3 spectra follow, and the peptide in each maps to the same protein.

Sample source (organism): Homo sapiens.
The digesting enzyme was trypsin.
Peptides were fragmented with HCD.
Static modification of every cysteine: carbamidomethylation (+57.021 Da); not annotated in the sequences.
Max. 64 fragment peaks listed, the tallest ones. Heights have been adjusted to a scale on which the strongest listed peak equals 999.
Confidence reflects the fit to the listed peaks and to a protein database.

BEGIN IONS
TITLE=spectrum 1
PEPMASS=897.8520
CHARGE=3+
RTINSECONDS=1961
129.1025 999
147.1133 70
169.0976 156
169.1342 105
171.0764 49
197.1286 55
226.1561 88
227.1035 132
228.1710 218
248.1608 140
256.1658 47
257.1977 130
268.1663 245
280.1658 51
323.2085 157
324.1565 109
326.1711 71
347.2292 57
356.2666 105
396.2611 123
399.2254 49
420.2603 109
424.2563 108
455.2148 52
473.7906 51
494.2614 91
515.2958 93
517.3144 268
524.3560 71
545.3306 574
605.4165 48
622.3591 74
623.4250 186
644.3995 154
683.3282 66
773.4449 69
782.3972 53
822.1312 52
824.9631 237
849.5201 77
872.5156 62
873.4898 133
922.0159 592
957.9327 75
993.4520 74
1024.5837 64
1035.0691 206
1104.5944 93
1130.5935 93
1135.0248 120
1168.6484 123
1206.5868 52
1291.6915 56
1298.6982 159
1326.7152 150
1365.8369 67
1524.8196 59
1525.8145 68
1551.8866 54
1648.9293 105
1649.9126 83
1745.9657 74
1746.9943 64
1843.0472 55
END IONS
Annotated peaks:
mz,ion
147.1133,y1 +K
248.1608,y2 +T
347.2292,y3 +V
545.3306,y5 +PT
644.3995,y6 +V
773.4449,y7 +E
872.5156,y8 +V
1130.5935,y10 +EE
1326.7152,y12 +PV
1648.9293,y15 +PPK
824.9631,y15 2+
1745.9657,y16 +P
873.4898,y16 2+
922.0159,y17 2+ +P
1035.0691,y19 2+ +PE
1168.6484,y22 2+ +PAV
822.1312,y23 3+ +K
228.1710,b2 +VK
356.2666,b3 +K
524.3560,b5 +PA
623.4250,b6 +V
849.5201,b8 +PE
473.7906,b9 2+ +P
1365.8369,b13
1024.5837,b19 2+
129.1025,y1-H2O
605.4165,b6-H2O
169.0976,internal PA
169.1342,internal VP-CO
197.1286,internal VP
226.1561,internal KP
227.1035,internal PE
257.1977,internal KK
268.1663,internal PAV
323.2085,internal PPK
324.1565,internal PEP
326.1711,internal VPE
396.2611,internal KPAV
399.2254,internal PTVT
420.2603,internal PPPK
455.2148,internal PVEE
494.2614,internal PAVPE
517.3144,internal PPPPK
683.3282,internal PVEEVE
Putative peptide: VKKPAVPEPPPPKPVEEVEVPTVTK
Posterior probability: 0.99
Other candidates: none found

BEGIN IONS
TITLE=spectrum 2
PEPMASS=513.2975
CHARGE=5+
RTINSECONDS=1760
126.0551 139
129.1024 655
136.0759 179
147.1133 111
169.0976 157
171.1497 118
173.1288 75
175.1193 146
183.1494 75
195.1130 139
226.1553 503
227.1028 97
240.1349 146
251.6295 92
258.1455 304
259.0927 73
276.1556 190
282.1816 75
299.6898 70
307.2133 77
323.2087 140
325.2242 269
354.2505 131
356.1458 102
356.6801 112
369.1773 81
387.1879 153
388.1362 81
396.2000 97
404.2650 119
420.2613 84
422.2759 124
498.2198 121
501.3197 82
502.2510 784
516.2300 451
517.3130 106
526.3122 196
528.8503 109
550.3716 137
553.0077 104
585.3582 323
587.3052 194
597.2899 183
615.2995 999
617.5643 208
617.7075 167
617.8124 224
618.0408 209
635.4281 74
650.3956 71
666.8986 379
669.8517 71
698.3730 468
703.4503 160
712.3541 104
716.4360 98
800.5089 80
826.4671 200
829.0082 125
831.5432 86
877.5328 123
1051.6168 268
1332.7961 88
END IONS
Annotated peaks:
mz,ion
147.1133,y1 +K
276.1556,y2 +E
502.2510,y4 +PE
251.6295,y4 2+
698.3730,y6 +PV
826.4671,y7 +K
1051.6168,y9 +PK
526.3122,y9 2+
1332.7961,y12 +PAL
666.8986,y12 2+
716.4360,y13 2+ +V
829.0082,y15 2+ +PK
553.0077,y15 3+
877.5328,y16 2+ +P
585.3582,y16 3+
617.7075,y17 3+ +P
258.1455,b2 +KE
387.1879,b3 +E
516.2300,b4 +E
615.2995,b5 +V
712.3541,b6 +P
356.6801,b6 2+
129.1024,y1-H2O
240.1349,b2-H2O
369.1773,b3-H2O
498.2198,b4-H2O
597.2899,b5-H2O
396.2000,b7-H2O 2+
587.3052,a5
169.0976,internal PA
195.1130,internal PP
226.1553,internal PK
227.1028,internal PE
259.0927,internal EE
282.1816,internal PAL
323.2087,internal PPK
325.2242,internal PKV
354.2505,internal PKK
356.1458,internal PEE
388.1362,internal EEE
420.2613,internal PPPK
422.2759,internal PPKV
517.3130,internal PPPPK
550.3716,internal PKKPV
635.4281,internal PALPKK
618.0408,y17 3+ 13C
Putative peptide: KEEEVPPPPKVPALPKKPVPEEK
Posterior probability: 0.98
Other candidates: none found

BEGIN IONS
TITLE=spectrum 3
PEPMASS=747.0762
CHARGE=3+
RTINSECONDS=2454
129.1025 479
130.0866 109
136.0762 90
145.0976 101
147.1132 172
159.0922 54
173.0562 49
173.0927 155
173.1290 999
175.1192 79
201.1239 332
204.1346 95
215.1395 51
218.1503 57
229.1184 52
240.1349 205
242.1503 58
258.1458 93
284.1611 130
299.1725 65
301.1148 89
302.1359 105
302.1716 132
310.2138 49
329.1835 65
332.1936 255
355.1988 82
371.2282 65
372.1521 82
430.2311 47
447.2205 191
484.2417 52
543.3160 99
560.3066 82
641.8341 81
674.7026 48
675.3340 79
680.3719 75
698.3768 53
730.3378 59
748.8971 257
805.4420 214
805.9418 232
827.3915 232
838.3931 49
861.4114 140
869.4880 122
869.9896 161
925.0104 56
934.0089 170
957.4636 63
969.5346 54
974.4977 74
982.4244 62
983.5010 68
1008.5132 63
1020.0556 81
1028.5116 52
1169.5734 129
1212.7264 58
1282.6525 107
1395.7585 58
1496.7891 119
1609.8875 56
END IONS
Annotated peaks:
mz,ion
147.1132,y1 +K
218.1503,y2 +A
332.1936,y4 +GG
447.2205,y5 +D
730.3378,y8 +PAD
827.3915,y9 +P
983.5010,y10 +R
1169.5734,y11 +W
1282.6525,y12 +L
641.8341,y12 2+
698.3768,y13 2+ +L
1496.7891,y14 +T
748.8971,y14 2+
1609.8875,y15 +I
805.4420,y15 2+
869.4880,y16 2+ +K
934.0089,y17 2+ +E
969.5346,y18 2+ +A
1020.0556,y19 2+ +T
680.3719,y19 3+
201.1239,b2 +TV
302.1716,b3 +T
129.1025,y1-H2O
130.0866,y1-NH3
258.1458,y3-NH3
925.0104,y17-H2O 2+
284.1611,b3-H2O
355.1988,b4-H2O
484.2417,b5-H2O
173.1290,a2
145.0976,internal TA-CO
173.0562,internal DG
173.0927,internal TA
215.1395,internal IT
301.1148,internal DGGA
302.1359,internal TAE
329.1835,internal AEK
371.2282,internal EKI
430.2311,internal TAEK
159.0922,Imm-W
805.9418,y15 2+ 13C
869.9896,y16 2+ 13C
Putative peptide: TVTAEKITLLWRPPADDGGAK
Posterior probability: 0.99
Other candidates: none found

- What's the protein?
  Titin (TTN, Q8WZ42).